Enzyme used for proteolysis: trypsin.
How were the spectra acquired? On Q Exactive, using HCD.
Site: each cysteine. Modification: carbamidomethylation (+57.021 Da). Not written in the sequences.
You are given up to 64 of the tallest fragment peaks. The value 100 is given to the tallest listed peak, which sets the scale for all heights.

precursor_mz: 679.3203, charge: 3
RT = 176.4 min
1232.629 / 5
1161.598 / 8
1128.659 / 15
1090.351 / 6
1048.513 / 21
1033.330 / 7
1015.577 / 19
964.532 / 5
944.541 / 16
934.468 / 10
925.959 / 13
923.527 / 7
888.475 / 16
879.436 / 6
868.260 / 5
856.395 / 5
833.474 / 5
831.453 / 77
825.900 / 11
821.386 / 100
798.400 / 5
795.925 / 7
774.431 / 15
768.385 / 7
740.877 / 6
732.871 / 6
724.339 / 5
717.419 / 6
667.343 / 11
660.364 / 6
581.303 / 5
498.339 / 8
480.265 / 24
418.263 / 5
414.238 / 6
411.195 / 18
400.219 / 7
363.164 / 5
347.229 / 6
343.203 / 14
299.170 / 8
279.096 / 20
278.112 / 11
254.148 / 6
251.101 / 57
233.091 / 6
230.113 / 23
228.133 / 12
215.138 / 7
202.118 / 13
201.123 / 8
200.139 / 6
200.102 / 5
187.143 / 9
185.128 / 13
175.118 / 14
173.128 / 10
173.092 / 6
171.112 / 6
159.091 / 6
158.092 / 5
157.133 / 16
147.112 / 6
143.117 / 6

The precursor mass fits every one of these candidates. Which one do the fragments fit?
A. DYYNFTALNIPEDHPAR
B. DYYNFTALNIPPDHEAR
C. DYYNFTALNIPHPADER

(A)
Matching the b and y ions to the spectrum gives 15 for A, 13 for B and 13 for C.

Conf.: 0.99
Fragment assignments:
internal AL-CO 157.133
y1-NH3 158.092
internal TA 173.092
y1 175.118
internal AL 185.128
internal LN-CO 200.139
internal LN 228.133
a2 251.101
internal YN 278.112
b2 279.096
internal ALN 299.170
y3 343.203
internal NFT 363.164
internal TALN 400.219
y7++ 411.195
y4 480.265
y10++ 581.303
y12++ 667.343
y6 724.339
y13++ 740.877
y7 821.386
y15++ 879.436
y8 934.468
y9 1048.513
y10 1161.598
y11 1232.629